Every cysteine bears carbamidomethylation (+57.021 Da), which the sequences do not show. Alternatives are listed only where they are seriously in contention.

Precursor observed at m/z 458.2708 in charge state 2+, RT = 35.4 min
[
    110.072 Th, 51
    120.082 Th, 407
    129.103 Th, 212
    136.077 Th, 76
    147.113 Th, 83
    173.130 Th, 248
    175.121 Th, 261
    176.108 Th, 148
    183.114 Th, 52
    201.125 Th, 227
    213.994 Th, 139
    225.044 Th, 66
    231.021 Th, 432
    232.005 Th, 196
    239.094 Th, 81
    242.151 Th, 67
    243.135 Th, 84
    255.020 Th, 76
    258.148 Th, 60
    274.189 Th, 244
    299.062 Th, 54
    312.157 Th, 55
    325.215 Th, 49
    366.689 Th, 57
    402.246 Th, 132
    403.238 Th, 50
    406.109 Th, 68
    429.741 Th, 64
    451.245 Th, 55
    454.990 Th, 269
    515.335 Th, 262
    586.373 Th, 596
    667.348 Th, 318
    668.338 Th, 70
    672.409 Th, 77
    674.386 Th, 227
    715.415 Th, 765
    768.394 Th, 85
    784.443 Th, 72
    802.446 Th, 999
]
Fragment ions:
- 175.121: y(1)
- 274.189: y(2)
- 402.246: y(3)
- 515.335: y(4)
- 586.373: y(5)
- 715.415: y(6)
- 802.446: y(7)
- 201.125: b(2)
- 784.443: y(7)-18
- 183.114: b(2)-18
- 312.157: b(3)-18
- 173.130: a(2)
- 242.151: LQ internal
First choice: LSQ[Deamidated]ALQVR [99%]
Formula: C39H70N12O13
Calculated mass: 914.5185 Da
Precursor mass error: +9.3 ppm
Explained intensity: 53%
Bonds covered: 7 of 7
Protein match: Rab GTPase-binding effector protein 2 (RABEP2, Q9H5N1)
Protein positions: 531-538
Taxon: Homo sapiens
Residues whose order the peaks leave open: none

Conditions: Organism: Homo sapiens. For digestion, trypsin was used. MS2 fragmentation method: HCD.